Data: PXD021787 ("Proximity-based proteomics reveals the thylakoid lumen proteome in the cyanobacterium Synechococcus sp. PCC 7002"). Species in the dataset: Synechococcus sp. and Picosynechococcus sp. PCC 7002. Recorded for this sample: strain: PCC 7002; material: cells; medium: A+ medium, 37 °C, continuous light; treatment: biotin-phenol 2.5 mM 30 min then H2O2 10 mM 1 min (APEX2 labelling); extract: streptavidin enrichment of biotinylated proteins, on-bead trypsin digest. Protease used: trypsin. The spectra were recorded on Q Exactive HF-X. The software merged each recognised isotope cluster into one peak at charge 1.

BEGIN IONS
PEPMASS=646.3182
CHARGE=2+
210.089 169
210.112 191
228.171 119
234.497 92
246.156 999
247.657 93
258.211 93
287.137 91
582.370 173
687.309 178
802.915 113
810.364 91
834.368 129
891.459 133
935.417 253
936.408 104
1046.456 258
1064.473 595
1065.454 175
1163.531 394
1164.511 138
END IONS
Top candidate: KVETFYYDAR [secure]
Mods: none; Formula: C60H86N14O18; Precursor error: -2.0 ppm; Intensity explained: 64%; Cleavages seen: 6 of 9; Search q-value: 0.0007; Protein match: Protein translocase subunit SecA (secA, B1XL02); Residues: 729-738; Residues whose order the peaks leave open: Y6-D8, A9-R10
Ions assigned: 246.16 -> y2 +AR, 687.31 -> y5 +YYD, 834.37 -> y6 +F, 935.42 -> y7 +T, 1064.47 -> y8 +E, 1163.53 -> y9 +V, 228.17 -> b2 +KV, 1046.46 -> y8-H2O